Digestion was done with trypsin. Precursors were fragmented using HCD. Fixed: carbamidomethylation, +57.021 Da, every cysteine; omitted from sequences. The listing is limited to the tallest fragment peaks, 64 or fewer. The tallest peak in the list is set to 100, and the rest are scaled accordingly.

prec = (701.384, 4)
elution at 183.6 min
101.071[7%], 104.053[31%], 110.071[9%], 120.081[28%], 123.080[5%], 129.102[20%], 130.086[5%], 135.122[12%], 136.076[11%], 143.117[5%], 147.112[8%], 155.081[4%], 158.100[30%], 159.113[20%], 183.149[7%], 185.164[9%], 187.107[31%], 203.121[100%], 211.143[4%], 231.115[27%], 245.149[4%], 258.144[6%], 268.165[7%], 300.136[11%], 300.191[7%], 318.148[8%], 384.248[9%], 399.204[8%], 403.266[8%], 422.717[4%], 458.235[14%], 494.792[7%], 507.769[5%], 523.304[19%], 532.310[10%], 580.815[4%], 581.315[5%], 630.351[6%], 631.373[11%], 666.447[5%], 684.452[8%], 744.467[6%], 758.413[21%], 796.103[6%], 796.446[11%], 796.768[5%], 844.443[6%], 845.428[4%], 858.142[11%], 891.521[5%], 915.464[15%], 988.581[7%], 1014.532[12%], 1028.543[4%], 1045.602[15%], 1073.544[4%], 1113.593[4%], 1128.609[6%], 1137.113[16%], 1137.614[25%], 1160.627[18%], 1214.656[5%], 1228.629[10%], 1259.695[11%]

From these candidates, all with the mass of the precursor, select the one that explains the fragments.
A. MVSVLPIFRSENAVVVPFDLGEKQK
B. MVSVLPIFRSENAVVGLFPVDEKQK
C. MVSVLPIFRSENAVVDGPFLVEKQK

Answer: C
Series b and y, matched ions: 13 for A, 13 for B and 20 for C.

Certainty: 99%
What each peak is: imm. Q = 101.071, imm. M = 104.053, imm. F = 120.081, y1-H2O = 129.102, y1-NH3 = 130.086, y1 = 147.112, internal GP = 155.081, internal VS-CO = 159.113, internal LP-CO = 183.149, internal VS = 187.107, a2 = 203.121, internal LP = 211.143, b2 = 231.115, y2-NH3 = 258.144, b3-H2O = 300.136, internal SVL = 300.191, b3 = 318.148, b4-H2O = 399.204, y3 = 403.266, y8^2 = 494.792, y9^2 = 523.304, y4 = 532.310, y10^2 = 580.815, y10^2 isotope = 581.315, b11^2 = 630.351, y5 = 631.373, y6 = 744.467, y20^3 = 758.413, y21^3 = 796.103, y23^3 = 858.142, y7 = 891.521, y8 = 988.581, y9 = 1045.602, b10-NH3 = 1113.593, y20-NH3^2 = 1128.609, y20^2 = 1137.113, y20^2 isotope = 1137.614, y10 = 1160.627, b11 = 1259.695